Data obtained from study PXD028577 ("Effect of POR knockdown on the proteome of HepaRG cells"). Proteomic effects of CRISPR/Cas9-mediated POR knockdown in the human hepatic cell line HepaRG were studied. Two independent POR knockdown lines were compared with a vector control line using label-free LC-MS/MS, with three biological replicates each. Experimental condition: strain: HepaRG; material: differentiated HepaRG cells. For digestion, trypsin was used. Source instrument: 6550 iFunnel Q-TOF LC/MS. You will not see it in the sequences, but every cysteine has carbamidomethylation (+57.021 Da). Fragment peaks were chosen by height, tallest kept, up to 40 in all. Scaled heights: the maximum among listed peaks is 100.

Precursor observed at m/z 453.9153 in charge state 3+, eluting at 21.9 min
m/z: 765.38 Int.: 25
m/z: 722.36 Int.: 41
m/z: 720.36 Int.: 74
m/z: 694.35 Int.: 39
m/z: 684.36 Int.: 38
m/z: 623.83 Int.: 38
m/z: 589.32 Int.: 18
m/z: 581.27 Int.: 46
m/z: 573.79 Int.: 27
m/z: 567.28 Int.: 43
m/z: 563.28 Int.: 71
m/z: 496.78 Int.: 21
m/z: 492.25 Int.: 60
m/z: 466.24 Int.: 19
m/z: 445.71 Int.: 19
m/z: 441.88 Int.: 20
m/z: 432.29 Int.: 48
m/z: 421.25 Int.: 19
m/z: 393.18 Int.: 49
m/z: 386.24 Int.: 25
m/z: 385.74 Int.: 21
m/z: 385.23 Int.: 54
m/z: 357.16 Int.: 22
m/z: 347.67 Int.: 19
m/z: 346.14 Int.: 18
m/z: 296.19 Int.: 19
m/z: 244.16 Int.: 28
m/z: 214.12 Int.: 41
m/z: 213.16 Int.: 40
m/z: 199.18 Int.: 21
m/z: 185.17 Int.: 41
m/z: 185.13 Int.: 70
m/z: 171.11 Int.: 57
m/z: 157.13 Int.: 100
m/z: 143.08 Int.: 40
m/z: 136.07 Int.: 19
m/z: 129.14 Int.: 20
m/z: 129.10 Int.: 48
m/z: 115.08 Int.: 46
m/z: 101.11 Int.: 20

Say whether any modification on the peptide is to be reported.
No modifications to list.

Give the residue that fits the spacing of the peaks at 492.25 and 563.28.
Observed 71.03, residue mass 71.04, matched to alanine (A).

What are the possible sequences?
- LIRDEGLAVMDK | confident

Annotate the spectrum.
y3 393.18
y4 492.25
y5 563.28
y10++ 567.28
y11++ 623.83
b6 684.36
y1-H2O 129.10
a2 199.18
internal VMD 346.14
imm. K 101.11

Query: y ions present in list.
y3, y4, y5, y10 and y11.

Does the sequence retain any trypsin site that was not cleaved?
Yes; the enzyme missed 1, after R3.

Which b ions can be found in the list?
b6.

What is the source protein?
Aspartyl/asparaginyl beta-hydroxylase (ASPH, Q12797), residues 596 to 607.